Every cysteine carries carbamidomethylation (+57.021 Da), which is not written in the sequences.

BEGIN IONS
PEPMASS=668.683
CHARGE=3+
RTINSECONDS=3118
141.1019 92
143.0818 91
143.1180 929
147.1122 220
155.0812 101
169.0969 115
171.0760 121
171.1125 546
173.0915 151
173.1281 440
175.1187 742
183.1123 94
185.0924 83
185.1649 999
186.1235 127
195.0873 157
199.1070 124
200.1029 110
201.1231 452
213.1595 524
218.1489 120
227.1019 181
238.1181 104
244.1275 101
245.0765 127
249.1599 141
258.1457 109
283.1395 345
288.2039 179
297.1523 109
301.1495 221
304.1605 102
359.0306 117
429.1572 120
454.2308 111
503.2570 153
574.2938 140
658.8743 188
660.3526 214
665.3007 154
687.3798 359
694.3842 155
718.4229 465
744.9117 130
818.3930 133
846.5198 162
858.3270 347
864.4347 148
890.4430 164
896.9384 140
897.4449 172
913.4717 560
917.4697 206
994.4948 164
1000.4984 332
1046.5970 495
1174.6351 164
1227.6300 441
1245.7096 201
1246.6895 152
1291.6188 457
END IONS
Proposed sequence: AVEDTTAAAQAEKPVFLSR
Conf.: 99%
PTMs: none
Formula: C87H142N24O30
Calculated mass: 2003.0324 Da
Backbone bonds with an ion: 8 of 18
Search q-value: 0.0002
Taxon: Phaeocystis antarctica
Precursor neutral mass: 2003.027 Da
Residues the ladder does not order: A1-V2, E3-T5, A8-Q10, A11-E12, P14-S18
Peak labels:
| m/z | ion |
|---|---|
| 143.1180 | a2 |
| 171.1125 | b2 |
| 175.1187 | y1 |
| 244.1275 | internal TAA |
| 658.8743 | y12 2+ |
| 694.3842 | y13 2+ |
| 718.4229 | y6 |
| 744.9117 | y14 2+ |
| 846.5198 | y7 |
| 917.4697 | y17 2+ |
| 1046.5970 | y9 |

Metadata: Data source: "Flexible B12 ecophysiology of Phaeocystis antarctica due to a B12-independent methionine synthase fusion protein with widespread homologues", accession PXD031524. This sample is of Phaeocystis antarctica origin. enzyme=trypsin. Tandem mass spectra were obtained on Q Exactive.